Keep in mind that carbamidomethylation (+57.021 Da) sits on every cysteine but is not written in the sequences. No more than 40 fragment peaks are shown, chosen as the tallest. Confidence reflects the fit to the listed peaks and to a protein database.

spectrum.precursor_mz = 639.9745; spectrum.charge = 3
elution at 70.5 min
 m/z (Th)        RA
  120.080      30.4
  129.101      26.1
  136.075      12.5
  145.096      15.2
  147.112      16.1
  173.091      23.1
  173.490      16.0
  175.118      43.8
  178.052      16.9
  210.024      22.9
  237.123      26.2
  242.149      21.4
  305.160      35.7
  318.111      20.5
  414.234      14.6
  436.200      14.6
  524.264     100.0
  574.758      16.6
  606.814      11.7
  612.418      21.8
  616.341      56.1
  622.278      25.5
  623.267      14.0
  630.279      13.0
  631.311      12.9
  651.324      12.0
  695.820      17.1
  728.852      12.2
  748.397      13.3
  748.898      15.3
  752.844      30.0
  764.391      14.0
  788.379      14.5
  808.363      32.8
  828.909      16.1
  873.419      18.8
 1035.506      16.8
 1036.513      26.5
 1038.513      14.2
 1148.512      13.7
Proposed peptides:
#1 TAIQNLESASDHAQNYR (90%)
Mods: none | Elemental formula: C79H124N26O30 | Monoisotopic mass: 1916.8977 Da | Mass error: +2.1 ppm | Matched intensity: 31% | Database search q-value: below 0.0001 | Organism: Mus musculus | Measured neutral mass: 1916.902 Da | Order not fixed by the main ion series: T1-A2, I3-Q4, L6-E7, S8-D11, A13-Y16
Fragment matches: 136.075 imm Y; 145.096 a2; 173.091 b2; 175.118 y1; 414.234 b4; 574.758 y10 2+; 630.279 y11-H2O 2+; 651.324 y5; 695.820 y12 2+; 752.844 y13 2+; 788.379 y6; 808.363 y14-NH3 2+; 873.419 y15 2+; 1148.512 y10

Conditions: The sample comes from Mus musculus. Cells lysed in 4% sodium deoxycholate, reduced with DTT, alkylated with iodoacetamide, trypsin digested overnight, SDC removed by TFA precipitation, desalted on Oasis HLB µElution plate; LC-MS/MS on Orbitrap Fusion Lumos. Cleaved with trypsin. Run on Orbitrap Fusion Lumos, fragmented with HCD.